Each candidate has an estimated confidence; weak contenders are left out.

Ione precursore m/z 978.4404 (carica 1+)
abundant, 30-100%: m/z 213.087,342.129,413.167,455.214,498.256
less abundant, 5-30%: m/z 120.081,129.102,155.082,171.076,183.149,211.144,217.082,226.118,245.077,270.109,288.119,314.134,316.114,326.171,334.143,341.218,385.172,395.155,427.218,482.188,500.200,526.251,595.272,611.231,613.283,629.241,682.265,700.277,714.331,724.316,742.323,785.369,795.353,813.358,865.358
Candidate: LPDEASEAF [99%]
Modifications: none
Mass error: -1.1 ppm
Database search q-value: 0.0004
From protein: Huntingtin (HTT, P42858)
Measured neutral mass: 977.433 Da
Stretches of unproven order: none
Identified fragments: 120.081 [immonium F], 183.149 [a2], 211.144 [b2], 270.109 [internal EAS-H2O], 288.119 [internal EAS], 316.114 [internal DEA], 326.171 [b3], 342.129 [internal PDE], 413.167 [internal PDEA], 427.218 [a4], 455.214 [b4], 498.256 [a5], 500.200 [internal PDEAS], 526.251 [b5], 595.272 [b6-H2O], 613.283 [b6], 629.241 [internal PDEASE], 714.331 [a7], 724.316 [b7-H2O], 742.323 [b7], 785.369 [a8], 795.353 [b8-H2O], 813.358 [b8], 865.358 [y8]

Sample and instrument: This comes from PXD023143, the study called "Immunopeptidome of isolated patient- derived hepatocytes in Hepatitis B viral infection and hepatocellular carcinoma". The specimen is from Homo sapiens. Sample conditions: extract: HLA-I bound peptides (immunoprecipitation). Protease treatment was omitted before the peptides were measured. The spectra come from Orbitrap Fusion Lumos, and fragmentation was by HCD.